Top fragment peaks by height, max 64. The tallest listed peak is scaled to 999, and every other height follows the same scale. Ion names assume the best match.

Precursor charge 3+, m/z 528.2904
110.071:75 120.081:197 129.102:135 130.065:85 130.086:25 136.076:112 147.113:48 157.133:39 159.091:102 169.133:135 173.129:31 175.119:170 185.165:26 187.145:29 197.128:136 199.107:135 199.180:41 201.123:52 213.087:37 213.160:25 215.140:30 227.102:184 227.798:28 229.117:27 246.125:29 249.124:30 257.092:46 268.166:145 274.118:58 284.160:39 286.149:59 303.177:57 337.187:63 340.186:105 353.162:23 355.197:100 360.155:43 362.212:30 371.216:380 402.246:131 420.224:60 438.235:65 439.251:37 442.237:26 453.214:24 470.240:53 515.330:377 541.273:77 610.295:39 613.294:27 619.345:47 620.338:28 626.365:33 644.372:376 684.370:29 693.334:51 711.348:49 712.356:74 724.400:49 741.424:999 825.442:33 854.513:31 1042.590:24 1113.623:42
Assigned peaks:
* 175.119 = y_1
* 303.177 = y_2
* 402.246 = y_3
* 515.330 = y_4
* 644.372 = y_5
* 741.424 = y_6
* 371.216 = y_6^2
* 854.513 = y_7
* 1042.590 = y_9
* 1113.623 = y_10
* 274.118 = b_2
* 470.240 = b_4
* 541.273 = b_5
* 286.149 = y_2-NH3
* 626.365 = y_5-H2O
* 724.400 = y_6-NH3
* 362.212 = y_6-H2O^2
* 353.162 = b_3-H2O
* 610.295 = b_6-H2O
* 711.348 = b_7-H2O
* 246.125 = a_2
* 169.133 = int. PV-CO
* 185.165 = int. LV-CO
* 187.145 = int. TL-CO
* 197.128 = int. PV
* 199.107 = int. PE-CO
* 213.160 = int. LV
* 215.140 = int. TL
* 227.102 = int. PE
* 268.166 = int. PVA
* 284.160 = int. SPV
* 340.186 = int. LPE
* 355.197 = int. SPVA
* 159.091 = imm(W)
Suggested sequence: WSPVASTLPELVQR
How sure: 99%
PTMs: none | Elemental formula: C72H115N19O21 | Calculated mass: 1581.8515 Da | Mass error: -1.3 ppm | Intensity explained: 73% | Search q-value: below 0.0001 | Protein: Dynactin subunit 2 (Dctn2, Q99KJ8) | Species: Mus musculus | Observed mass: 1581.849 Da

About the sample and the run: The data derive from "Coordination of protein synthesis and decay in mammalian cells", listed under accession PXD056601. Sample species: Mus musculus. The peptides result from digestion with trypsin. Precursors were fragmented using HCD; instrument: Orbitrap Exploris 480.